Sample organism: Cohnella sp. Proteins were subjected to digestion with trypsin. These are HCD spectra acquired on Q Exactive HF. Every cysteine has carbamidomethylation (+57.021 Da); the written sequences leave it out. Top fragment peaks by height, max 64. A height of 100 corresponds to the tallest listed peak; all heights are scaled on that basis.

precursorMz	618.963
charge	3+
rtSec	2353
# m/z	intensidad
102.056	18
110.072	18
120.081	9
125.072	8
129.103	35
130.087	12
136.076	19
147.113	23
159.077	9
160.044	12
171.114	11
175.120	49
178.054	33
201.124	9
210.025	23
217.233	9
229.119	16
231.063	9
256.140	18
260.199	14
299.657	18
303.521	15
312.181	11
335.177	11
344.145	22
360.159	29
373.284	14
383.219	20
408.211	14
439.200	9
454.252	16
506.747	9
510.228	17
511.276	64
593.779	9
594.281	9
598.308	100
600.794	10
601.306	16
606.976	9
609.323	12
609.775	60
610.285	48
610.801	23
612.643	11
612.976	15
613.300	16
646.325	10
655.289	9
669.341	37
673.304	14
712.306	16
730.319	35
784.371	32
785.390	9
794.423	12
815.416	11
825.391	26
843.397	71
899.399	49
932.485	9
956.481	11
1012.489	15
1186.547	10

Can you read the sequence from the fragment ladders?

The precursor at m/z 618.963 with charge 3+ has a neutral mass of 1853.867 Da.

y series, read from the C-terminus, starting from water plus a proton (19.018):
y1 175.120: +156.102 = R
y2 312.181: +137.061 = H
y3 383.219: +71.038 = A
y4 454.252: +71.033 = A
y5 511.276: +57.024 = G
y6 598.308: +87.032 = S
y7 669.341: +71.033 = A
y8 784.371: +115.030 = D
y9 899.399: +115.028 = D
y10 1012.489: +113.090 = L/I
Last y -> MH+ (whole peptide): 842.39 = unidentified residues

Series: b; read from: N-terminus; start: a proton (1.007):
b? 439.200: +438.193 = unidentified residues
b? 510.228: +71.028 = A
b? 673.304: +163.076 = Y
b? 730.319: +57.015 = G
b? 843.397: +113.078 = L/I
b? 956.481: +113.084 = L/I
b? 1186.547: +230.066 = a mass that would fit D + D

Reading, N- to C-terminus: (438.193 Da)AYGLLDDASGAAHR (unresolved stretches are given as masses). I and L are not distinguished.

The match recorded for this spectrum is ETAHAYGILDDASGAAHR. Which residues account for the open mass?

ETAH weighs 438.186, for the gap of 438.193.
The peptide's calculated mass is 1853.866 Da.

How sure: 0.99
Ion assignments: y6 = 598.308; b8 = 843.397; y5 = 511.276; y9 = 899.399; y1 = 175.120; y7 = 669.341; b7 = 730.319; y8 = 784.371; b8-H2O = 825.391; internal LDD = 344.145; y3 = 383.219; immonium Y = 136.076; a1 = 102.056; y6++ = 299.657; immonium H = 110.072; y5++ = 256.140; b5 = 510.228; y4 = 454.252; b7-H2O = 712.306; internal LD = 229.119; y10 = 1012.489; b6 = 673.304; internal GI = 171.114; y2 = 312.181; b9 = 956.481; y7++ = 335.177; b11 = 1186.547; internal LD-CO = 201.124; b11++ isotope = 594.281; y10++ = 506.747; b4 = 439.200; b6-H2O = 655.289; b11++ = 593.779; internal DD = 231.063; internal AS = 159.077